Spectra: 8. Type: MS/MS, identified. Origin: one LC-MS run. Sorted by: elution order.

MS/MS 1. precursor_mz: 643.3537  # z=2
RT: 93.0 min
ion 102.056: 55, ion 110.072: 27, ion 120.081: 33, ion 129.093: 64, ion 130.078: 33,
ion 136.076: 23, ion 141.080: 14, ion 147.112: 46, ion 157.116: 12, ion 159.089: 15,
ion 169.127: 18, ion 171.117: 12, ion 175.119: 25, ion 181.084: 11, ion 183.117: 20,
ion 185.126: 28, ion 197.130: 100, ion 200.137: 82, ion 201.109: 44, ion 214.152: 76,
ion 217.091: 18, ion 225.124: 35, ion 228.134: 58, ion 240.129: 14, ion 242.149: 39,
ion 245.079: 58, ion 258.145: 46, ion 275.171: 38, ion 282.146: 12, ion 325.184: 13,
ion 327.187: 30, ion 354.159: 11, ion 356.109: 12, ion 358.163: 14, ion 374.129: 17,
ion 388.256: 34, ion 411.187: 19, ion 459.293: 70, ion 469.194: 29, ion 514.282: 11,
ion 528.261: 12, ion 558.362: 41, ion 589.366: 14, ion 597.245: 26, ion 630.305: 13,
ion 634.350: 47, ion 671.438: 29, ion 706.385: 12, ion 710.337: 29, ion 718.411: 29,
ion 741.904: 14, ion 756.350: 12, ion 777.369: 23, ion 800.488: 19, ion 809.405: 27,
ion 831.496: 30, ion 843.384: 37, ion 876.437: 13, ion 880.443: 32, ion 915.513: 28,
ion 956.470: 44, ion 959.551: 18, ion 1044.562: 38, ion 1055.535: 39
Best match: QLEDELVALQK, 99%
Chemical formula: C56H96N14O20; Calculated mass: 1284.6925 Da; Bond coverage: 9 of 10; Order not shown by the fragments: Q1-L2
Interpreted peaks: 214.152 = a2, 459.293 = y4, 102.056 = imm(E), 634.350 = precursor-H2O++, 147.112 = y1, 258.145 = y2-NH3, 558.362 = y5, 242.149 = b2, 1044.562 = y9, 275.171 = y2, 225.124 = b2-NH3, 388.256 = y3, 880.443 = b8-H2O, 671.438 = y6, 469.194 = b4-NH3, 710.337 = b6-H2O, 915.513 = y8, 809.405 = b7-H2O, 597.245 = b5-H2O, 800.488 = y7, 358.163 = internal-LED

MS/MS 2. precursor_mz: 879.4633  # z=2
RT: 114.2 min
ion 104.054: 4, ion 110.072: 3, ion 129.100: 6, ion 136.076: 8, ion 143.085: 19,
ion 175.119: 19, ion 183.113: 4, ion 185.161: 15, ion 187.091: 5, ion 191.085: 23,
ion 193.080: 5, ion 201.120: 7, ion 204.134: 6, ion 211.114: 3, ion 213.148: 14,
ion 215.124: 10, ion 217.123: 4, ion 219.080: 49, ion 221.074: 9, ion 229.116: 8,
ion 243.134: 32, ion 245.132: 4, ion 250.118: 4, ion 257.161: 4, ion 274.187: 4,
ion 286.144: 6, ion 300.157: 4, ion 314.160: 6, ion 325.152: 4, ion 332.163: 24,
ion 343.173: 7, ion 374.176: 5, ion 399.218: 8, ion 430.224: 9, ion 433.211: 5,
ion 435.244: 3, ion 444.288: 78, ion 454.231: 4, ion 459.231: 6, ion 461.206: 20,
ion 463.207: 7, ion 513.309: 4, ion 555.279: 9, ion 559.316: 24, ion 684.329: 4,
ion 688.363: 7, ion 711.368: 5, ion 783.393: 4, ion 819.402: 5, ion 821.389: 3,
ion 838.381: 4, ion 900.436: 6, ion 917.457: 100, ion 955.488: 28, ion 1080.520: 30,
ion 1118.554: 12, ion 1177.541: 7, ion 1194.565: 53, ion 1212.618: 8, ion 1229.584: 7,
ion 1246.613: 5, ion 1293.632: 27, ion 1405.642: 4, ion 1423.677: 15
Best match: IVEGIQYPFGVTSYGK, 90%
Chemical formula: C83H124N18O24; Calculated mass: 1756.9036 Da; Bond coverage: 7 of 15; Order not shown by the fragments: I1-I5, P8-F9, G10-V11, S13-Y14, G15-K16
Interpreted peaks: 955.488 = y9, 1118.554 = y10, 555.279 = y5, 136.076 = imm(Y), 1229.584 = y11-NH3, 204.134 = y2, 711.368 = y7, 1246.613 = y11, 454.231 = y4

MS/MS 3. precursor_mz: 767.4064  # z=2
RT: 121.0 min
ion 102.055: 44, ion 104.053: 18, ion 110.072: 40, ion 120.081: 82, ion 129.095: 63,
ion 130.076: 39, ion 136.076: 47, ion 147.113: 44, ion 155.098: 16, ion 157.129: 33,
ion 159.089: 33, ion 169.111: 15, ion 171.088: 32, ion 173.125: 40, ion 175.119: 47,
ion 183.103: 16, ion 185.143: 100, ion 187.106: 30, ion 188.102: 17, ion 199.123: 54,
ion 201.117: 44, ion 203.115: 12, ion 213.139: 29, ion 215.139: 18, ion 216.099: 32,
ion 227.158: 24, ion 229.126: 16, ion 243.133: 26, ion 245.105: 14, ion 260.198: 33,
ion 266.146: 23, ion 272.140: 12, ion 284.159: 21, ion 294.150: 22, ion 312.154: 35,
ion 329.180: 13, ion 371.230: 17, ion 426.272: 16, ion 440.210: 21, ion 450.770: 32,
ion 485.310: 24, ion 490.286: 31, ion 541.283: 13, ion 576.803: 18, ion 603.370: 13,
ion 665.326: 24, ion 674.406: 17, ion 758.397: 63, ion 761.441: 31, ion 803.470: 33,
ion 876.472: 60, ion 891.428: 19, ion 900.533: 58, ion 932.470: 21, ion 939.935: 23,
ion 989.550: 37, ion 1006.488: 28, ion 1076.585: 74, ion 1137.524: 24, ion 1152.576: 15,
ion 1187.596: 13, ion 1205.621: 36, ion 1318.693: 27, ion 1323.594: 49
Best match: QSLESLDSALTELK, 99%
Chemical formula: C65H112N16O26; Calculated mass: 1532.7934 Da; Bond coverage: 11 of 13; Order not shown by the fragments: Q1-S2, T11-E12
Interpreted peaks: 1076.585 = y10, 758.397 = precursor-H2O++, 876.472 = y8, 102.055 = imm(E), 147.113 = y1, 989.550 = y9, 1205.621 = y11, 312.154 = b3-NH3, 260.198 = y2, 216.099 = b2, 761.441 = y7, 490.286 = y4, 1318.693 = y12, 440.210 = b4-H2O, 674.406 = y6, 188.102 = a2, 371.230 = y3-H2O, 329.180 = b3, 603.370 = y5, 1187.596 = y11-H2O

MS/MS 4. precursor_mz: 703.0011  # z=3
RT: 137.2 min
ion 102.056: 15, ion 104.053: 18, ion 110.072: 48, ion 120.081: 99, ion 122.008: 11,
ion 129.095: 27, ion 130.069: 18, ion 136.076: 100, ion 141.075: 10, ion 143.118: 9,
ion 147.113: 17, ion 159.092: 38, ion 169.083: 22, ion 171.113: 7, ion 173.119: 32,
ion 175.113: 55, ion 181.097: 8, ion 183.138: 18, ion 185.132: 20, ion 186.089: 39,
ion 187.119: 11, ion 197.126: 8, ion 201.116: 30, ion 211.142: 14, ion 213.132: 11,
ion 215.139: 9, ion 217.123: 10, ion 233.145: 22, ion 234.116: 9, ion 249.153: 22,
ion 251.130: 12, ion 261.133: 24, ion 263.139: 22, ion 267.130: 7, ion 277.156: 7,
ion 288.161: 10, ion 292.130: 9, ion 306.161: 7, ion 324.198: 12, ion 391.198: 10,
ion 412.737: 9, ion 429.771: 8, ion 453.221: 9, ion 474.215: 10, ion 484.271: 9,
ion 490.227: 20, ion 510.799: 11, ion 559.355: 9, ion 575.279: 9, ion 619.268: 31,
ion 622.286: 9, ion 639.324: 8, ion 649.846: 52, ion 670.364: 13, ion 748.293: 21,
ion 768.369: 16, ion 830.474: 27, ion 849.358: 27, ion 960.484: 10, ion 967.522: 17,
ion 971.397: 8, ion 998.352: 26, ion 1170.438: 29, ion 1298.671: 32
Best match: YPLLLHSITAC[+45.9877]TEEAEDR, 90%
Chemical formula: C90H143N23O31S2; Calculated mass: 2105.9762 Da; Bond coverage: 6 of 17; Order not shown by the fragments: Y1-S7, T9-A10, T12-E13, A15-R18
Interpreted peaks: 136.076 = imm(Y), 110.072 = imm(H), 619.268 = y5, 1170.438 = y10, 849.358 = y7, 998.352 = y8, 490.227 = y4, 102.056 = imm(E), 510.799 = b9-H2O++, 412.737 = b7++

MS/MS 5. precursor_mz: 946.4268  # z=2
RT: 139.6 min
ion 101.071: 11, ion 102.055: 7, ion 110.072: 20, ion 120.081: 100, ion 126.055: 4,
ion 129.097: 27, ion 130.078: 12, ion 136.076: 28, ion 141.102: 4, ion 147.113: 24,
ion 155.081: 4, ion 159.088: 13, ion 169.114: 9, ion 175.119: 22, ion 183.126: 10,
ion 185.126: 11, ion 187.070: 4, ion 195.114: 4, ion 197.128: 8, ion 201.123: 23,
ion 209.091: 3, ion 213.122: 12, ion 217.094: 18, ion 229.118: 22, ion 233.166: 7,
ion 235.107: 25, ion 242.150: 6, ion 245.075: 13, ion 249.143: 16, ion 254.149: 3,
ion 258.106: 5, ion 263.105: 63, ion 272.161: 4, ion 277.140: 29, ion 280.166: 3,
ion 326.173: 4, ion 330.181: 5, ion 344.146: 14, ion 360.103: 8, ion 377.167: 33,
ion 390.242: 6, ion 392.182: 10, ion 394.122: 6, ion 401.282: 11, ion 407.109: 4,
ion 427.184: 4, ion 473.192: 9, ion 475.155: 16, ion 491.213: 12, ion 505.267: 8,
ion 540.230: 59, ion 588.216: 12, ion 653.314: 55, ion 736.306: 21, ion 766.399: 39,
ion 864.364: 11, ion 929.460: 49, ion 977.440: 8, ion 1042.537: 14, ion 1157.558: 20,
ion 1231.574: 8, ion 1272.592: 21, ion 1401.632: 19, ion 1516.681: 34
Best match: FDIDEDDIYLLYDDK, 99%
Chemical formula: C86H122N16O32; Calculated mass: 1890.8411 Da; Bond coverage: 11 of 14; Order not shown by the fragments: F1-D2
Interpreted peaks: 120.081 = imm(F), 263.105 = b2, 540.230 = y4, 653.314 = y5, 929.460 = y7, 766.399 = y6, 1516.681 = y12, 377.167 = y3, 136.076 = imm(Y), 235.107 = a2, 147.113 = y1, 201.123 = internal-DI-CO, 229.118 = internal-DI, 1272.592 = y10, 1401.632 = y11, 1042.537 = y8, 344.146 = internal-DID, 245.075 = internal-DE, 491.213 = b4, 392.182 = internal-DIY, 473.192 = internal-DIDE, 360.103 = internal-DED, 505.267 = internal-DIYL, 102.055 = imm(E), 394.122 = internal-YDD

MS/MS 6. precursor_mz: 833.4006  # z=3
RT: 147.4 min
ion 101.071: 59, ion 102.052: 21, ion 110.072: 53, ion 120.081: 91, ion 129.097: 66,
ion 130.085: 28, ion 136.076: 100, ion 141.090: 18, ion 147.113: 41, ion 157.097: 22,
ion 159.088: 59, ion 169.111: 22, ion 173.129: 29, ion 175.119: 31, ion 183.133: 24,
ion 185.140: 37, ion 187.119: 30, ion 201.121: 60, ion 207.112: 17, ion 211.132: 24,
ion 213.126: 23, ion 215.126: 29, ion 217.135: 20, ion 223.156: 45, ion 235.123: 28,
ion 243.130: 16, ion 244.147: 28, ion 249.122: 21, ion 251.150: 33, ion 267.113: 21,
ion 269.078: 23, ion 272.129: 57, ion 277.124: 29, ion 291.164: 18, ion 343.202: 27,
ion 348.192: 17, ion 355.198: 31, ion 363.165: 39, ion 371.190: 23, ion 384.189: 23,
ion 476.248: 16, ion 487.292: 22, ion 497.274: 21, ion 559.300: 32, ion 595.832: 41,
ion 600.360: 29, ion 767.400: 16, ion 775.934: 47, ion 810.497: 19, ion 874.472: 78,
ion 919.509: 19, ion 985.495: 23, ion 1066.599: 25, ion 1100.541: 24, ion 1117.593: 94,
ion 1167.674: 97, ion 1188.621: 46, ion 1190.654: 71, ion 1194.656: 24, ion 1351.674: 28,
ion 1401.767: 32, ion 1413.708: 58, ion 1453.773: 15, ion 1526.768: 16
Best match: GVDVIC[+45.9877]ADGATVYAPFSGELSGPVK, 90%
Chemical formula: C110H172N26O36S2; Calculated mass: 2497.1869 Da; Bond coverage: 9 of 24; Order not shown by the fragments: G1-V2, I5-V12, P15-E19, S21-V24
Interpreted peaks: 136.076 = imm(Y), 1117.593 = y11, 120.081 = imm(F), 272.129 = b3, 1188.621 = y12, 147.113 = y1, 559.300 = y11++, 355.198 = internal-LSGP, 600.360 = y6, 244.147 = y5++, 1351.674 = y13, 130.085 = y1-NH3, 1100.541 = y11-NH3, 371.190 = b4, 487.292 = y5, 157.097 = b2, 767.400 = y15-H2O++

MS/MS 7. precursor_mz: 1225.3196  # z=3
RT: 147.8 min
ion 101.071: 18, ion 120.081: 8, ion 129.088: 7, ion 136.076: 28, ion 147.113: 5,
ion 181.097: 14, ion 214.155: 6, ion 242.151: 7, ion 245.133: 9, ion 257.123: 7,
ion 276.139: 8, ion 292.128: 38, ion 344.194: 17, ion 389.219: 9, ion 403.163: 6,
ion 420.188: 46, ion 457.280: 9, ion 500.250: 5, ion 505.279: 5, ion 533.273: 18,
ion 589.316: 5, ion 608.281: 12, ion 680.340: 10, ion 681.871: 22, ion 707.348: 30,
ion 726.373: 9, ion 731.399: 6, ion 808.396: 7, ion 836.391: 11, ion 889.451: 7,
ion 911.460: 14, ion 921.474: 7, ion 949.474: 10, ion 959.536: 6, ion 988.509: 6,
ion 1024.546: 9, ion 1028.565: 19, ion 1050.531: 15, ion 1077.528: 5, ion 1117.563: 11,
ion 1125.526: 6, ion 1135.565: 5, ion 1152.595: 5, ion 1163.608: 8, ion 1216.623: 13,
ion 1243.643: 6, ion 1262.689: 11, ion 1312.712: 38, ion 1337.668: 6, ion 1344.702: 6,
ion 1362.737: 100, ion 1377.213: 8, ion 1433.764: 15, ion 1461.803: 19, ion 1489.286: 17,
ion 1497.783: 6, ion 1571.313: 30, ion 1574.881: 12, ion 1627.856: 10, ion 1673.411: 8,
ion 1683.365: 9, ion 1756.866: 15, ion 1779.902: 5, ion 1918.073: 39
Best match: YQQIFQLEPQSSHAVPFVIVPLQLGQHDVEVK, 99%
Chemical formula: C170H261N43O48; Calculated mass: 3672.9304 Da; Bond coverage: 17 of 31; Order not shown by the fragments: Y1-Q2, P9-V15, P16-V18, P21-L22, G25-Q26, D28-V31
Interpreted peaks: 1362.737 = y12, 420.188 = b3, 1918.073 = y17, 292.128 = b2, 1312.712 = y24++, 1571.313 = y28++, 136.076 = imm(Y), 681.871 = y12++, 1461.803 = y13, 533.273 = b4, 101.071 = imm(Q), 1489.286 = y27-NH3++, 344.194 = internal-VPF, 1756.866 = b15, 1050.531 = b8, 1433.764 = y26++, 911.460 = y8, 1574.881 = y14, 608.281 = internal-PQSSHA, 1627.856 = y29++, 680.340 = b5, 726.373 = y6, 457.280 = internal-PFVI, 1024.546 = y9, 1683.365 = y30-NH3++, 389.219 = internal-QIF, 1377.213 = y25++, 120.081 = imm(F), 921.474 = b7, 257.123 = internal-QQ, 242.151 = internal-QI, 808.396 = b6, 214.155 = internal-QI-CO, 959.536 = y17++, 731.399 = y13++, 1497.783 = y27++, 403.163 = b3-NH3, 1344.702 = y12-H2O, 1152.595 = y10, 589.316 = y5, 1135.565 = y10-NH3, 147.113 = y1, 505.279 = a4

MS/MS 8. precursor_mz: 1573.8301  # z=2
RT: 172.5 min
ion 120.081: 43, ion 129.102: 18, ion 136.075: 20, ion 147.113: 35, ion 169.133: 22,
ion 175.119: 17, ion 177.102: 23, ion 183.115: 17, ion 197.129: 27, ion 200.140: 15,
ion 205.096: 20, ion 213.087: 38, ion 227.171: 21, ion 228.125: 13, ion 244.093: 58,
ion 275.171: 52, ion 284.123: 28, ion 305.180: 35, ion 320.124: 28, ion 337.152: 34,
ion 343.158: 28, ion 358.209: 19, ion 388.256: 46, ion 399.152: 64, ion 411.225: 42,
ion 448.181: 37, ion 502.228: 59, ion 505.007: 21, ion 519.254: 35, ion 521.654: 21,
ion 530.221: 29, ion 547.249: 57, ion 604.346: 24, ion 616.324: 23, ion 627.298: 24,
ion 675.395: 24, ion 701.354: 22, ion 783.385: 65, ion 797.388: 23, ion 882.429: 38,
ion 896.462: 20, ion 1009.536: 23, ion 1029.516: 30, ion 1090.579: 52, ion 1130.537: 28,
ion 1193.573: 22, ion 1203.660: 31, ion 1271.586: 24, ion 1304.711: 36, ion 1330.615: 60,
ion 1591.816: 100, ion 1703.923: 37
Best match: GFDQVPVVDESGVILGMVTLGNMLSSLLAGK, 90%
Chemical formula: C139H232N34O44S2; Calculated mass: 3145.6403 Da; Bond coverage: 11 of 30; Order not shown by the fragments: G1-F2, P6-V18, G21-L24, S25-L27, A29-G30
Interpreted peaks: 547.249 = b5, 275.171 = y3, 1090.579 = y11, 388.256 = y4, 120.081 = imm(F), 411.225 = internal-PVVD, 448.181 = b4, 1304.711 = y13, 147.113 = y1, 519.254 = a5, 1203.660 = y12, 530.221 = b5-NH3, 343.158 = internal-DQV, 320.124 = b3, 675.395 = y7, 627.298 = internal-PVVDES, 177.102 = a2, 205.096 = b2, 129.102 = y1-H2O

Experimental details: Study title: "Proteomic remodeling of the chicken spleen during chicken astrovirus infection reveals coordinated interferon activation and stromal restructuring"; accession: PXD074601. Sample source (organism): Gallus gallus. Sample details: strain: specific-pathogen-free White Leghorn; material: spleen; time: 4 days post-infection. The protease here was trypsin. Spectrometer: Q Exactive.